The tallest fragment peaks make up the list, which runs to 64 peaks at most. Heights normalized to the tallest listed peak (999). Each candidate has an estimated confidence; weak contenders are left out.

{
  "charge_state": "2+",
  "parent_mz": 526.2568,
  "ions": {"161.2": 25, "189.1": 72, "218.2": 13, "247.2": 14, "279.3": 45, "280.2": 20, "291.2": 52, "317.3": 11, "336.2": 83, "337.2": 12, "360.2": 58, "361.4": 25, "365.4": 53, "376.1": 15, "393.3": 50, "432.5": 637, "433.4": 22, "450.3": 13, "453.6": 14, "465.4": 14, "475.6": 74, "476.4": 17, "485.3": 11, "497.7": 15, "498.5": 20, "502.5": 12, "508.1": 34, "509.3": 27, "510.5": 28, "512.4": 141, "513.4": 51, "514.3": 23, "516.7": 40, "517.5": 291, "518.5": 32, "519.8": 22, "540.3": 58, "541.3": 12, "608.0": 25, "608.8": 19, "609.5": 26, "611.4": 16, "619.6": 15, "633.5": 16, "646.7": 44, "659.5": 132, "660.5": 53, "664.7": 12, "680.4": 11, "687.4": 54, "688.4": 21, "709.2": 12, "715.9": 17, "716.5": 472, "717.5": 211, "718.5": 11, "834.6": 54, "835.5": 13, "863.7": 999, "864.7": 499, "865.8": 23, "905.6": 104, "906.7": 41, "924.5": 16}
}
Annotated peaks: [(365.4, "y3 +FAK"), (512.4, "y4 +F"), (659.5, "y5 +F"), (716.5, "y6 +G"), (863.7, "y7 +F"), (432.5, "y7(2+)"), (189.1, "b2 +GM"), (336.2, "b3 +F"), (393.3, "b4 +G"), (540.3, "b5 +F"), (687.4, "b6 +F"), (905.6, "b8 +FA"), (161.2, "a2"), (517.5, "parent-H2O(2+)"), (513.4, "y4 iso1"), (541.3, "b5 iso1"), (660.5, "y5 iso1"), (688.4, "b6 iso1"), (717.5, "y6 iso1"), (864.7, "y7 iso1"), (906.7, "b8 iso1")]
Rank 1: GMFGFFFAK
Assignment confidence: very high
Mods: none | Molecular formula: C54H70N10O10S | Backbone bonds with an ion: 6 of 8 | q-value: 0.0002 | From protein: glutamate-1-semialdehyde 2,1-aminomutase (SELMODRAFT_271939, D8SWL0) | Position in protein: 392-400 | Organism: Selaginella moellendorffii | Neutral mass: 1050.499 Da | Order not shown by the fragments: G1-M2, F7-A8

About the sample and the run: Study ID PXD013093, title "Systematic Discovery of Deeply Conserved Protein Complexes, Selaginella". The specimen is from Selaginella moellendorffii. Sample details: run type: fraction series; material: green tissue; extract: native protein extract, size exclusion chromatography; fraction: SEC fraction 23. Enzyme: trypsin. The measurements were made on Orbitrap Fusion Lumos. MS2 resolution: low (0.5 m/z tolerance).